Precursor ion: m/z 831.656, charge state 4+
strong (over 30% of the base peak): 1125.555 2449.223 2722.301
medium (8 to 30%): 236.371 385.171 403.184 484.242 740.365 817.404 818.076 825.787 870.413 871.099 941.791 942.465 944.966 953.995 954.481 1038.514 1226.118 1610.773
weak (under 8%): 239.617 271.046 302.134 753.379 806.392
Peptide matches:
1. SDVTVVNC[+57.0215]PTC[+57.0215]GKPVVWGEISPFRPFC[+57.0215]SK	fairly high
Mods: carbamidomethylation on C8, carbamidomethylation on C11 and carbamidomethylation on C27
Molecular formula: C147H227N39O43S3
Explained intensity: 51%
Bonds covered: 7 of 28
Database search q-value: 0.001
Peak identities:
  2449.223 y21
  1125.555 y9
  385.171 b4-18
  1610.773 y13
  403.184 b4
  944.966 y16-17^2
  1038.514 y8
  870.413 y22^3
  484.242 b5-18
  302.134 b3

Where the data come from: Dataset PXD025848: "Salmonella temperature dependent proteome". Material from Salmonella enterica subsp. enterica serovar Typhimurium str. 14028S was analysed. The study examines how Salmonella Typhimurium adapts its proteome to growth outside the host, combining nutrient-rich (LB) or minimal (PCN) medium with growth temperatures from 8 °C to 37 °C. Whole-cell lysates of wild-type cultures at late-log phase were analysed by label-free quantification, with three biological replicates per condition. Each lower temperature was compared with 37 °C in the same medium. Sample conditions: strain: 14028s (NCTC 12023); genotype: wild type; material: whole cell lysate; treatment: growth temperature 20 °C; medium: LB medium. Enzyme used for proteolysis: trypsin. Data acquired on Q Exactive.